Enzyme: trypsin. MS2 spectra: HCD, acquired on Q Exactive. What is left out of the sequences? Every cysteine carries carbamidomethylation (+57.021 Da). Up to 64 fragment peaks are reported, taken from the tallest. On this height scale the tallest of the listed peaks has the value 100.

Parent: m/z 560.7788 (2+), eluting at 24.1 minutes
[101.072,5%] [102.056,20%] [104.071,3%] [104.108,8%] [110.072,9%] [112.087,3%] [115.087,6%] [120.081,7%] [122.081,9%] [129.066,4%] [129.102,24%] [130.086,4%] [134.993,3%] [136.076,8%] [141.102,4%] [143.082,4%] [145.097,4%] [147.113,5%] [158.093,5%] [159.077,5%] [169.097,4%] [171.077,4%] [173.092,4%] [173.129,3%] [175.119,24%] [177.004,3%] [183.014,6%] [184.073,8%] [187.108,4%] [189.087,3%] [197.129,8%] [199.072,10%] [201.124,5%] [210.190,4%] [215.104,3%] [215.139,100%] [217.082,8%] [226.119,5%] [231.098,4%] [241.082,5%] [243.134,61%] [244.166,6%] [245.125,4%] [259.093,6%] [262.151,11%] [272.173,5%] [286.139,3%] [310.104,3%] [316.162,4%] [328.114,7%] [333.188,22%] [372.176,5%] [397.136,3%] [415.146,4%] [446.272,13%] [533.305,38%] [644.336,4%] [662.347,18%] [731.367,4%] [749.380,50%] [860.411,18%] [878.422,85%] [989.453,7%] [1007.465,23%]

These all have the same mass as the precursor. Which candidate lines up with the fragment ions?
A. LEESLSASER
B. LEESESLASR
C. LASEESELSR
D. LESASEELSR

Answer: B
Matched b and y ions per candidate: 7 for A, 11 for B, 3 for C and 5 for D.

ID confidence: almost certain
Fragment ions:
m/z 102.056: E immonium
m/z 112.087: R-NH3 immonium
m/z 158.093: y1-NH3
m/z 159.077: int(AS)
m/z 173.129: int(SL-CO)
m/z 175.119: y1
m/z 189.087: int(ES-CO)
m/z 199.072: int(ES-H2O)
m/z 201.124: int(SL)
m/z 215.139: a2
m/z 217.082: int(ES)
m/z 231.098: int(EE-CO)
m/z 241.082: int(EE-H2O)
m/z 243.134: b2
m/z 245.125: y2-NH3
m/z 259.093: int(EE)
m/z 262.151: y2
m/z 316.162: y3-NH3
m/z 333.188: y3
m/z 372.176: b3
m/z 446.272: y4
m/z 533.305: y5
m/z 644.336: y6-H2O
m/z 662.347: y6
m/z 731.367: y7-H2O
m/z 749.380: y7
m/z 860.411: y8-H2O
m/z 878.422: y8
m/z 989.453: y9-H2O
m/z 1007.465: y9